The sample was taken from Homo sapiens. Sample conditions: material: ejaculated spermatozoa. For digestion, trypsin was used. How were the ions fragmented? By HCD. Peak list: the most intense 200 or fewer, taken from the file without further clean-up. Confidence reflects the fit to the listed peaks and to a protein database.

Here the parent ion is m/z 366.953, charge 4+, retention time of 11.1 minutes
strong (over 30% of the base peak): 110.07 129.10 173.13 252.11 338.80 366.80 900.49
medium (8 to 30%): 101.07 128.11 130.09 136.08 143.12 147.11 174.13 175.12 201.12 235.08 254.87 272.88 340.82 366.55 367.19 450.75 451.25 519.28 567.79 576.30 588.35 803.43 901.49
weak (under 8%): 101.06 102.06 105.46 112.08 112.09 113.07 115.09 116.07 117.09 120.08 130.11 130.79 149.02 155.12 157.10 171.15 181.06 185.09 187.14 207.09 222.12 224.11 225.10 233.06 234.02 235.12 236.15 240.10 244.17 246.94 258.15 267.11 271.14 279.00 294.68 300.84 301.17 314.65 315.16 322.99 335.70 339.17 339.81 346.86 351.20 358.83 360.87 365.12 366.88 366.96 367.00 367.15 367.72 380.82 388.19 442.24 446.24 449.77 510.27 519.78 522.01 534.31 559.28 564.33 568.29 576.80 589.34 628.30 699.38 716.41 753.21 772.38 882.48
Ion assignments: y(1) = 147.11; y(5) = 588.35; y(5)++ = 294.68; y(6) = 716.41; y(8) = 900.49; y(8)++ = 450.75; y(8)+++ = 300.84; y(9)++ = 519.28; y(10)++ = 576.30; b(2) = 201.12; y(1)-H2O = 129.10; y(1)-NH3 = 130.09; y(2)-H2O = 258.15; y(6)-NH3 = 699.38; y(8)-H2O = 882.48; y(8)-NH3++ = 442.24; y(9)-H2O++ = 510.27; y(10)-NH3++ = 567.79; a(2) = 173.13; p++++ = 366.96; internal GV = 157.10; internal PS = 185.09; internal NH-CO = 224.11; internal HP = 235.12; internal NH = 252.11; Q immonium = 101.07; E immonium = 102.06; H immonium = 110.07; R-NH3 immonium = 112.09; y(1)-H2O 13C = 130.11; a(2) 13C = 174.13; y(8)+++ 13C = 301.17; y(9)++ 13C = 519.78; y(10)-NH3++ 13C = 568.29; y(10)++ 13C = 576.80; y(8) 13C = 901.49
Best candidate: LSINHPSQGVREK (99%)
Elemental formula: C62H105N21O20; Share of listed intensity explained: 54%; Cleavages seen: 7 of 12; From protein: Spermatogenesis-associated protein 19, mitochondrial (SPATA19, Q7Z5L4); Residues: 58-70; Measured neutral mass: 1463.783 Da; Residues whose order the peaks leave open: L1-S2, P6-S7, G9-E12